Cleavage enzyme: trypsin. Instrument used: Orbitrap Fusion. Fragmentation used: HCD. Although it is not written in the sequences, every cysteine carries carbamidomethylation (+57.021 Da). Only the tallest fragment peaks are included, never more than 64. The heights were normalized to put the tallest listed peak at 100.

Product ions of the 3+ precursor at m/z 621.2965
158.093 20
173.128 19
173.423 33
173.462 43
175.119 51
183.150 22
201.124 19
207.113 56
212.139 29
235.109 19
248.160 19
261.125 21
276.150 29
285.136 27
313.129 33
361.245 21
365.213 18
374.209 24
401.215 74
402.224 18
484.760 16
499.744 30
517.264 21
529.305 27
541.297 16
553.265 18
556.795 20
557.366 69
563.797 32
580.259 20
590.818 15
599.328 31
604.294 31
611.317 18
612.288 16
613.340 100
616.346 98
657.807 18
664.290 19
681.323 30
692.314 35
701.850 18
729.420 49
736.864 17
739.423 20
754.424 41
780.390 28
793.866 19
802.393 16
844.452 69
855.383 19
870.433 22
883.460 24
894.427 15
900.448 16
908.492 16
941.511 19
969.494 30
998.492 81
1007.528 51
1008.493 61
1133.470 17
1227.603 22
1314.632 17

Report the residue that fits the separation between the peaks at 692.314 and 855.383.
For a gap of 163.069, the match is tyrosine (Y), with residue mass 163.063.

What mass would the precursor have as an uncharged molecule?
Take the m/z, subtract 1.00728, multiply what remains by 3, and you get 1860.868 Da.

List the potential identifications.
M(+15.99)KNASSGYYDLSKPER
ID confidence: 0.99

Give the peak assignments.
158.093 -> y1-NH3, 175.119 -> y1, 212.139 -> b2-CH4SO, 365.213 -> y6++, 401.215 -> y3, 529.305 -> y4, 616.346 -> y5, 657.807 -> y11++, 692.314 -> b7, 729.420 -> y6, 736.864 -> y13++, 793.866 -> y14++, 844.452 -> y7, 855.383 -> b8, 1007.528 -> y8, 1133.470 -> b10, 1227.603 -> y10, 1314.632 -> y11

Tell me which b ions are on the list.
b7, b8 and b10.